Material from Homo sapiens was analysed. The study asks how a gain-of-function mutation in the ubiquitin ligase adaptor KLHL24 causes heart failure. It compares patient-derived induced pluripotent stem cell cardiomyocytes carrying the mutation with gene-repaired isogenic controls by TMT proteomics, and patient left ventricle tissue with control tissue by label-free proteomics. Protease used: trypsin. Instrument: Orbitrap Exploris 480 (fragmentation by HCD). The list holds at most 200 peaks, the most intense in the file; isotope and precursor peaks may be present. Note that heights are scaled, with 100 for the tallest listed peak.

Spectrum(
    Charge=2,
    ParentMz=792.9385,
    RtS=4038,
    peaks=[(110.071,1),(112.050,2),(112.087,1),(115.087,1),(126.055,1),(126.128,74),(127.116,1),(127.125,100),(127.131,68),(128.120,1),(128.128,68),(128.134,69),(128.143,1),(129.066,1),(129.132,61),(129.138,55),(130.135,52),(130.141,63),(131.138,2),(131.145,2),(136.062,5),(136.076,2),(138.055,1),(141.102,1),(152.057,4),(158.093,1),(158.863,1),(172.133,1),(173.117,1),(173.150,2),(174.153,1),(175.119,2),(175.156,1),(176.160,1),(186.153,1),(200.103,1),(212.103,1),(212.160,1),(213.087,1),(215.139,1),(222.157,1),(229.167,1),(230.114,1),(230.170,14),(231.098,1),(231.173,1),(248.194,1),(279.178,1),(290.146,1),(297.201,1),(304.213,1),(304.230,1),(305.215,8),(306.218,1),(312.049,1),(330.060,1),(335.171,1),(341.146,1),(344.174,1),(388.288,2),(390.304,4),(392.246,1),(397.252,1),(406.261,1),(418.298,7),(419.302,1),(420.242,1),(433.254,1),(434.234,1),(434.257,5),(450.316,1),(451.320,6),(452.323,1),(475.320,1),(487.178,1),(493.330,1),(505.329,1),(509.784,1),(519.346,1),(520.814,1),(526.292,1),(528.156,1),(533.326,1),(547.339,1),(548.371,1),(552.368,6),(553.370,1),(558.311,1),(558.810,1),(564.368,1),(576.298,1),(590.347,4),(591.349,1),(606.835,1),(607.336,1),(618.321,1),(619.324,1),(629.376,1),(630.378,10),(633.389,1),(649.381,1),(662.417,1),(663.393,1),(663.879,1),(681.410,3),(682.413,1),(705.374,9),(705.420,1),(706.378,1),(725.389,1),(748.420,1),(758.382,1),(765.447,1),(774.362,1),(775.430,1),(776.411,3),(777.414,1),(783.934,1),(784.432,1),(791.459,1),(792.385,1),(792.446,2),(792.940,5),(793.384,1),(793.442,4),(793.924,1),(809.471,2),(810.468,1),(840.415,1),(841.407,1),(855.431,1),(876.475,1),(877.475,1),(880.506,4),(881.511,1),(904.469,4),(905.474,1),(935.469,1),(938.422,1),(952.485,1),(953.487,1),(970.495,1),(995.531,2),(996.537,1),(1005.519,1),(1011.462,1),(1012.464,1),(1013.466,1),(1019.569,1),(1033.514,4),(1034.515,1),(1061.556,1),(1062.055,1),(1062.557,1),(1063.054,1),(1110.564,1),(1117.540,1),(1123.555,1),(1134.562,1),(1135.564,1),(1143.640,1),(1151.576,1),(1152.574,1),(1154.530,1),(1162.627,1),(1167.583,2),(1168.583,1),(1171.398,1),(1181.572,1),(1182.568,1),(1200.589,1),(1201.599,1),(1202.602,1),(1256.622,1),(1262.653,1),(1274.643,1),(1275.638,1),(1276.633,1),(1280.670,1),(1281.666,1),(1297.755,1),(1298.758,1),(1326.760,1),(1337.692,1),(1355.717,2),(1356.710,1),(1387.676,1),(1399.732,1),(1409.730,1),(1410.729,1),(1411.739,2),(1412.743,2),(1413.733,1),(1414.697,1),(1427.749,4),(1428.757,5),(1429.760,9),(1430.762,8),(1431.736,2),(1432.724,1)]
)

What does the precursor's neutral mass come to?
A neutral mass of 1583.862 Da follows from (m/z − 1.00728) × 2.

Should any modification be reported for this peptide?
Yes. Reportable: a TMTpro tag on the N-terminus and a TMTpro tag on K9.

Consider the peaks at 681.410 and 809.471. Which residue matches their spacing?
Between the peaks lies a gap of 128.061, matching glutamine (Q), for which the residue mass is 128.059.

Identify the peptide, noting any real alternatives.
[TMTpro]-LGDDAQETK[TMTpro] (prob. 99%)

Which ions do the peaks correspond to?
126.128: tag reporter | 127.125: tag reporter | 127.131: tag reporter | 128.128: tag reporter | 128.134: tag reporter | 128.143: tag reporter | 129.132: tag reporter | 129.138: tag reporter | 130.135: tag reporter | 130.141: tag reporter | 131.138: tag reporter | 131.145: tag reporter | 305.215: intact tag | 306.218: intact tag M+1 | 390.304: a_1+ | 418.298: b_1+ | 419.302: b_1+ M+1 | 451.320: y_1+ | 452.323: y_1+ M+1 | 475.320: b_2+ | 552.368: y_2+ | 553.370: y_2+ M+1 | 590.347: b_3+ | 591.349: b_3+ M+1 | 663.393: y_3-H2O+ | 681.410: y_3+ | 682.413: y_3+ M+1 | 705.374: b_4+ | 706.378: b_4+ M+1 | 748.420: a_5+ | 776.411: b_5+ | 777.414: b_5+ M+1 | 783.934: parent-H2O++ | 784.432: parent-NH3++ | 791.459: y_4-H2O+ | 792.940: parent++ | 793.442: parent++ M+1 | 809.471: y_4+ | 810.468: y_4+ M+1 | 876.475: a_6+ | 877.475: a_6+ M+1 | 880.506: y_5+ | 881.511: y_5+ M+1 | 904.469: b_6+ | 905.474: b_6+ M+1 | 995.531: y_6+ | 996.537: y_6+ M+1 | 1005.519: a_7+ | 1033.514: b_7+ | 1034.515: b_7+ M+1 | 1110.564: y_7+ | 1117.540: b_8-NH3+ | 1134.562: b_8+ | 1135.564: b_8+ M+1 | 1167.583: y_8+ | 1168.583: y_8+ M+1

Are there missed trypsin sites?
No missed cleavages.